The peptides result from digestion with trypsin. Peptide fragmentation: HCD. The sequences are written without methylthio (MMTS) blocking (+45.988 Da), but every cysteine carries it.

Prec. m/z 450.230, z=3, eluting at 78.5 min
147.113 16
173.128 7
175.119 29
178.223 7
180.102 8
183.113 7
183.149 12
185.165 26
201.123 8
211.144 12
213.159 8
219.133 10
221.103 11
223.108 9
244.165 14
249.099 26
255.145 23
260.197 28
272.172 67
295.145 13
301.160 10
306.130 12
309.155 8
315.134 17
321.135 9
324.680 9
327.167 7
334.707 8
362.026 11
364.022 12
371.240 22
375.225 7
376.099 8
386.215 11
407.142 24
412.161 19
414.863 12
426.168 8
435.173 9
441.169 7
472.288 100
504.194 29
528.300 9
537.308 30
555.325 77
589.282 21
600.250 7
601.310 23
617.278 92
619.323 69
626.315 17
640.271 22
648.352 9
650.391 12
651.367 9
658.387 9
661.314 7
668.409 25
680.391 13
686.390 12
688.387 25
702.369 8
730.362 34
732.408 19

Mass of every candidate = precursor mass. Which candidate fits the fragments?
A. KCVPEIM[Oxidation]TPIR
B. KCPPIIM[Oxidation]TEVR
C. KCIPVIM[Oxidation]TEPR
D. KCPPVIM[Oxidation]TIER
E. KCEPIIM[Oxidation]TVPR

E
b and y ions that find a matching peak: 1 for A, 1 for B, 2 for C, 1 for D and 10 for E.

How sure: secure
Annotation: {"int TV-CO": 173.128, "y1+": 175.119, "int TV-H2O": 183.113, "int PI-CO": 183.149, "int TV": 201.123, "int PI": 211.144, "y2-NH3+": 255.145, "y2+": 272.172, "y5-H2O++": 301.160, "y3+": 371.240, "int CEP": 376.099, "b3+": 407.142, "y4+": 472.288, "b4+": 504.194, "y5-CH4SO+": 555.325, "a5+": 589.282, "b5-NH3+": 600.250, "y5-H2O+": 601.310, "b5+": 617.278, "y5+": 619.323, "y6-CH4SO+": 668.409, "a6+": 702.369, "b6+": 730.362, "y6+": 732.408}